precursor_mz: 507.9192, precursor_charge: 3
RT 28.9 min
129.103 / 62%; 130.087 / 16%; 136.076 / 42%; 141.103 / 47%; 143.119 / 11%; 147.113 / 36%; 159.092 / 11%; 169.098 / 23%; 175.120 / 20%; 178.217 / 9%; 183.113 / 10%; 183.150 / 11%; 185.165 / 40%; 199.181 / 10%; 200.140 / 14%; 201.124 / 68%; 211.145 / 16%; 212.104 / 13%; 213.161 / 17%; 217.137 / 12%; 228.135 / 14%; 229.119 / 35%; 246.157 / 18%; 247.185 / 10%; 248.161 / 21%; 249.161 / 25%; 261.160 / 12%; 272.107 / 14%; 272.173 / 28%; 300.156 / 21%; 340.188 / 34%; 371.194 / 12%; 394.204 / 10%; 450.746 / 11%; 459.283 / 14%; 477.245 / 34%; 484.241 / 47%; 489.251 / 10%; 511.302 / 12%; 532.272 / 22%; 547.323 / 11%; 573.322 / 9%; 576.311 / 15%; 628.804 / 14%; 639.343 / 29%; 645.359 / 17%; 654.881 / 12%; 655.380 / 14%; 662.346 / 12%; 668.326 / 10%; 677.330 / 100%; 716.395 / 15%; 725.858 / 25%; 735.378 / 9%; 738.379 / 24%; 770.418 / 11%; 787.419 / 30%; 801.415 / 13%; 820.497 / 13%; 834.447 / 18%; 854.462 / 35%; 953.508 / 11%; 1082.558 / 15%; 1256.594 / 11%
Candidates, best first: {"APPC[+71.0371]EYKDWLTK": 0.75, "other": 0.25}
Observed mass: 1520.736 Da
Peak labels: y1 (147.11); y2 (248.16); y4 (547.32); y5 (662.35); y7 (953.51); y8 (1082.56); y9 (1256.59); y9^2+ (628.80); y10^2+ (677.33); y11^2+ (725.86); y11^3+ (484.24); b2 (169.10); y1-18 (129.10); y1-17 (130.09); y10-18^2+ (668.33); a2 (141.10); Imm-Y (136.08); Imm-W (159.09)

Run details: The sample under study is from Homo sapiens. Flag immunoprecipitation-mass spectrometry was used to find proteins that interact with CDK4, seeking deubiquitinases that control CDK4 stability. HEK-293T cells were transfected with Flag-tagged CDK4 or an empty Flag vector and the anti-Flag pull-downs were compared. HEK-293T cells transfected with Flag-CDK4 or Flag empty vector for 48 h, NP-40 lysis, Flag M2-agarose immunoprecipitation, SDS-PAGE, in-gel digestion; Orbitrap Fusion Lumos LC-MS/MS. Sample details: strain: HEK-293T; material: cells; genotype: Flag-CDK4 overexpression; treatment: anti-Flag immunoprecipitation; time: 48 h after transfection; extract: Flag M2-agarose pull-down, SDS-PAGE. The proteins were cleaved with trypsin. Instrument = Orbitrap Fusion Lumos; fragmentation = HCD.